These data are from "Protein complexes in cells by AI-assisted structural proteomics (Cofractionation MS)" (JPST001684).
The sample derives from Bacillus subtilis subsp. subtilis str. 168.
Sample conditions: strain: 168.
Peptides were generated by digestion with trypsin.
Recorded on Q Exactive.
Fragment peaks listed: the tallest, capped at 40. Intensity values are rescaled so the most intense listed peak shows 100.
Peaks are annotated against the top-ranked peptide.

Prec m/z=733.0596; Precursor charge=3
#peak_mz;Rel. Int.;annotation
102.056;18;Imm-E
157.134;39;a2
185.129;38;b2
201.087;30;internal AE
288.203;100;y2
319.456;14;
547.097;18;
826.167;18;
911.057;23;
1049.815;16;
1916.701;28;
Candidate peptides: {"IAEEAGAVAVM(ox)ALERVPADIR": 0.60}
Measured neutral mass: 2196.157 Da